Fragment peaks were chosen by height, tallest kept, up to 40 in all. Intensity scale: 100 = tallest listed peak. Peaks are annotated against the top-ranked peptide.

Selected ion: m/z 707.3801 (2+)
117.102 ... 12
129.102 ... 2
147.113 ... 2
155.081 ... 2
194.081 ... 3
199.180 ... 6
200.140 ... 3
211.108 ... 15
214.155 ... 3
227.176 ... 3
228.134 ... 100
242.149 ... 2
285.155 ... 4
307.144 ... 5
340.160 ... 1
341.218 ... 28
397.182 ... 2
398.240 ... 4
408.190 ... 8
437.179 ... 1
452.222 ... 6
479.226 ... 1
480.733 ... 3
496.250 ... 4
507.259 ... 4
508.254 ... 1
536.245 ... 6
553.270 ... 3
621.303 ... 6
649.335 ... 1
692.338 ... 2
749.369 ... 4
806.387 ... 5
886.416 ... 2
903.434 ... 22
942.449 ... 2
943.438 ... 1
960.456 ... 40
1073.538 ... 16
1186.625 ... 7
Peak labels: y1-H2O at 129.102, y1 at 147.113, GP internal at 155.081, II-CO internal at 199.180, a2 at 200.140, b2-NH3 at 211.108, QI-CO internal at 214.155, II internal at 227.176, b2 at 228.134, QI internal at 242.149, ANV internal at 285.155, y2 at 307.144, b3 at 341.218, PGGAN internal at 397.182, y3 at 408.190, y9++ at 452.222, y10++ at 480.733, PGGANV internal at 496.250, y4 at 507.259, y5 at 621.303, y13-NH3++ at 649.335, y6 at 692.338, y7 at 749.369, y8 at 806.387, y9-NH3 at 886.416, y9 at 903.434, y10-H2O at 942.449, y10-NH3 at 943.438, y10 at 960.456, y11 at 1073.538, y12 at 1186.625
First choice: VQIIGPGGANVTC(+57.02)K (prob. 0.99)
Modified residues: carbamidomethylation on C13 | Precursor error: +0.8 ppm | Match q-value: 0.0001 | Protein's organism: Dreissena polymorpha | Precursor neutral mass: 1412.746 Da

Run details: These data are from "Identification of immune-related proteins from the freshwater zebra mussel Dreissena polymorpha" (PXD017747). The sample was prepared from Dreissena polymorpha. Digestion: trypsin. Data acquired on Q Exactive HF.